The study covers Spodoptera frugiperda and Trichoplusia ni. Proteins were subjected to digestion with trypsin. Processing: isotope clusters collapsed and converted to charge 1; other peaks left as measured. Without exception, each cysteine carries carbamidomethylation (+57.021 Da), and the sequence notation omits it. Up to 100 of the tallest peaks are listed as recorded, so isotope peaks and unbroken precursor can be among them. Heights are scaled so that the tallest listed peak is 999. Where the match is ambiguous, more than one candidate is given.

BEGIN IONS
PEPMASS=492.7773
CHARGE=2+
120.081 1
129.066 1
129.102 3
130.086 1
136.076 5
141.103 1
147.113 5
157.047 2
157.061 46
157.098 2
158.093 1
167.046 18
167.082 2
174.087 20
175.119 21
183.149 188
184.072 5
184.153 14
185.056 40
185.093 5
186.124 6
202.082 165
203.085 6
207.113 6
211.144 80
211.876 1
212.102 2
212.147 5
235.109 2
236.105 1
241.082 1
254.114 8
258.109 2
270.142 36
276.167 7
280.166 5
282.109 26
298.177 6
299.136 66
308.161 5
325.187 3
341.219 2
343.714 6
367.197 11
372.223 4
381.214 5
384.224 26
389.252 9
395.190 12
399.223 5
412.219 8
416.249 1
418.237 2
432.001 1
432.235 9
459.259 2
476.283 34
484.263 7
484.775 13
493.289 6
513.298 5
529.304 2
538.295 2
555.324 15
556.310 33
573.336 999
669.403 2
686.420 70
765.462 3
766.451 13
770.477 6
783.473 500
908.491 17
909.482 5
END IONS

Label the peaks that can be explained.
175.119 y1, 276.167 y2, 389.252 y3, 476.283 y4, 573.336 y5, 686.420 y6, 343.714 y6^2, 783.473 y7, 202.082 b2, 299.136 b3, 412.219 b4, 158.093 y1-17, 372.223 y3-17, 459.259 y4-17, 555.324 y5-18, 556.310 y5-17, 765.462 y7-18, 766.451 y7-17, 184.072 b2-18, 185.056 b2-17, 282.109 b3-17, 395.190 b4-17, 174.087 a2, 384.224 a4, 484.263 prec-17^2, 157.098 int PS-28, 167.082 int PS-18, 183.149 int PL-28, 185.093 int PS, 211.144 int PL, 212.102 int NP, 280.166 int LPS-18, 298.177 int LPS, 325.187 int NPL, 399.223 int PSLT, 184.153 int PL-28 isotope, 203.085 b2 isotope, 212.147 int PL isotope

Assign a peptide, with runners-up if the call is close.
SNPLPSLTR (near certain)